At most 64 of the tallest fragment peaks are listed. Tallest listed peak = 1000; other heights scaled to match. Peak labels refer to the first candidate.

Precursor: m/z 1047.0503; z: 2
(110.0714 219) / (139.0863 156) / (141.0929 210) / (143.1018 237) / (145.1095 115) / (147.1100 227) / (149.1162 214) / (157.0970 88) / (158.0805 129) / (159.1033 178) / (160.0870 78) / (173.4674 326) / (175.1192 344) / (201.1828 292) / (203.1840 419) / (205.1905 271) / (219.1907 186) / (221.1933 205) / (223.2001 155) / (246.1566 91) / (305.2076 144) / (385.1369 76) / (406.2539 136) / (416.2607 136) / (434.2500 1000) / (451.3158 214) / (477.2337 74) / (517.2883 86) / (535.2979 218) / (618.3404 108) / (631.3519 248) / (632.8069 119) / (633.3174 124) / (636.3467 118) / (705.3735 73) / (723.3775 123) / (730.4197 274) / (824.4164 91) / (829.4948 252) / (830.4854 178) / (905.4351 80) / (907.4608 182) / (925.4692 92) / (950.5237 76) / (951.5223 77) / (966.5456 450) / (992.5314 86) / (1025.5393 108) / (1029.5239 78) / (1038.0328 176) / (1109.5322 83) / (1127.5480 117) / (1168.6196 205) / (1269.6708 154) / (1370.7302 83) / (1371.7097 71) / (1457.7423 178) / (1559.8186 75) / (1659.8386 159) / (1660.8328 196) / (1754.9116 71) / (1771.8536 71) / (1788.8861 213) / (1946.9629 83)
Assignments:
y1: 175.1192
y2: 246.1566
y4: 416.2607
y6: 631.3519
y7: 730.4197
y8: 829.4948
y9: 966.5456
y10: 1168.6196
y11: 1269.6708
y12: 1370.7302
y13: 1457.7423
y15: 1659.8386
b1: 434.2500
b2: 535.2979
b3: 636.3467
b4: 723.3775
b5: 824.4164
b6: 925.4692
b7: 1127.5480
b8++: 632.8069
b2-H2O: 517.2883
b3-H2O: 618.3404
b4-H2O: 705.3735
b6-H2O: 907.4608
b7-H2O: 1109.5322
b12-NH3: 1660.8328
a1: 406.2539
parent-H2O++: 1038.0328
immonium H: 110.0714
Best candidate: (+304.21)-ETTSTTW(+15.99)HVVSQAVAR (confidence 90%)
Formula: C83[13C]7H145N26[15N]O30 | Intensity explained: 51% | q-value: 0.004 | Observed mass: 2092.086 Da

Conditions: Sample from Sus scrofa domesticus. The sample: run type: fraction series; strain: Duroc x Landrace x Large White crossbred; material: longissimus dorsi skeletal muscle; multiplexed diets: control (1.31% lysine), lysine deficiency (0.83% lysine), lysine rescue, pooled reference; fraction: 8. Cleaved with trypsin. Acquisition details: instrument Orbitrap Fusion, fragmentation HCD.